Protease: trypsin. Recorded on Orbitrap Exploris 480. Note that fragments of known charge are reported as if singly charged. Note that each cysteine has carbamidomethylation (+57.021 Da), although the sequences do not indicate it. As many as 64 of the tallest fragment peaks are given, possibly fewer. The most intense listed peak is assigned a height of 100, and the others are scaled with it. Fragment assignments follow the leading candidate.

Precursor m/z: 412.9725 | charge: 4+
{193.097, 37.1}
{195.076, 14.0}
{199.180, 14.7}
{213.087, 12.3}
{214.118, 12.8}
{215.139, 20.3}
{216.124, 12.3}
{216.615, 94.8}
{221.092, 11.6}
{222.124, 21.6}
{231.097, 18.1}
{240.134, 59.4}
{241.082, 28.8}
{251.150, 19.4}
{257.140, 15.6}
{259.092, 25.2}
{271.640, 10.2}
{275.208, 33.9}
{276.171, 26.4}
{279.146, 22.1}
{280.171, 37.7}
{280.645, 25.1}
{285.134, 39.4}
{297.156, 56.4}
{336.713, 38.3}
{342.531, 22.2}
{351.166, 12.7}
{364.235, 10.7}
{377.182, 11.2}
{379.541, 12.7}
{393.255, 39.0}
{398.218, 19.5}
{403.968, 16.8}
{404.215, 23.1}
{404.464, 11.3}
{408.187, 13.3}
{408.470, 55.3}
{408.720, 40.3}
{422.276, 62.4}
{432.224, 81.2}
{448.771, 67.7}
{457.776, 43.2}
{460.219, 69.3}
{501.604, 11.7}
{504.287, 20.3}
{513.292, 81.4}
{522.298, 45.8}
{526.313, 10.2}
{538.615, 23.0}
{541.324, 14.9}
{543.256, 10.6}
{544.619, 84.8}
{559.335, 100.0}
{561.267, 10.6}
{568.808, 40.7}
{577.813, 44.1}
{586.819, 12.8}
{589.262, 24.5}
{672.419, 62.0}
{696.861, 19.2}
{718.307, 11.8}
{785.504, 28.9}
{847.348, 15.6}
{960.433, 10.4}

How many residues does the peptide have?
Peptide length = 13 residues.

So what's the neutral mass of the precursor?
Subtract 1.00728 from the m/z and multiply the result by 4: 1647.861 Da.

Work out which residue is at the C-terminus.
Residue: lysine (K).

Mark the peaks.
ion	m/z
y2 +KK	275.208
y3 +F	422.276
y4 +H	559.335
y4(2+)	280.171
y5 +I	672.419
y5(2+)	336.713
y6 +I	785.504
y6(2+)	393.255
y7(2+) +E	457.776
y8(2+) +E	522.298
y9(2+) +E	586.819
y11(2+) +GY	696.861
y4-H2O	541.324
y7-H2O(2+)	448.771
y8-H2O(2+)	513.292
y9-H2O(2+)	577.813
b2-NH3	240.134
b3-NH3	297.156
b4-NH3	460.219
b5-NH3	589.262
b6-NH3	718.307
b7-NH3	847.348
b8-NH3	960.433
p-H2O(4+)	408.470
p-NH3(4+)	408.720
GY-CO internal	193.097
GY internal	221.092
EE-CO internal	231.097
EE-H2O internal	241.082
IH internal	251.150
HF-CO internal	257.140
EE internal	259.092
FK internal	276.171
HF internal	285.134
IIH internal	364.235
IHF internal	398.218
IHFK internal	526.313

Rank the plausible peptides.
QKGYEEEIIHFKK (0.99)

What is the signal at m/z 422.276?
At m/z 422.276: y3, corresponding to the last 3 residues (FKK), charge 1+.